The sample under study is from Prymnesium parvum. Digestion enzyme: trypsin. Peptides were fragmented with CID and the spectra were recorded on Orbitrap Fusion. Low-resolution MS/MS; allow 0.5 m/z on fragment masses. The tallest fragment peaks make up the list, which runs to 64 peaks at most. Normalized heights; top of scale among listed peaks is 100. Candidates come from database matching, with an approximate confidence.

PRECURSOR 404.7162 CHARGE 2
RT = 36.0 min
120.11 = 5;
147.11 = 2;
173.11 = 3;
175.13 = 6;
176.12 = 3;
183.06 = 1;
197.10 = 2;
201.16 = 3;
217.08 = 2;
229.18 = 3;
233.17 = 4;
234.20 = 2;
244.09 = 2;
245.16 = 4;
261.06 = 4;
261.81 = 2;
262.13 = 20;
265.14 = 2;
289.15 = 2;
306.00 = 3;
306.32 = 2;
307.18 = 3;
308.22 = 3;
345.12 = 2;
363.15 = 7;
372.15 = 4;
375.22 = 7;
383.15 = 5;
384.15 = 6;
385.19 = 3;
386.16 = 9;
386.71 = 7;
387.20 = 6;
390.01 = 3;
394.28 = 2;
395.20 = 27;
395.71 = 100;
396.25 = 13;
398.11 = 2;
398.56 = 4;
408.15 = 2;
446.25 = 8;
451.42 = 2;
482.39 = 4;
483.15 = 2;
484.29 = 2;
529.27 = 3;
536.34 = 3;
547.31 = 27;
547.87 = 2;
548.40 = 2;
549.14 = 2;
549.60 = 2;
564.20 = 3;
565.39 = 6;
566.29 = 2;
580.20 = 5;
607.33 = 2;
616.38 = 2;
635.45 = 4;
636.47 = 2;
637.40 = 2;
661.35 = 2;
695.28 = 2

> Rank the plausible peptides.
#1 FNTALSR 0.99

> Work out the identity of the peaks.
- 395.71: precursor-H2O^2
- 547.31: y(5) or b(5)
- 262.13: b(2) or y(2)
- 446.25: y(4)
- 363.15: b(3)
- 375.22: y(3)
- 175.13: y(1)
- 661.35: y(6)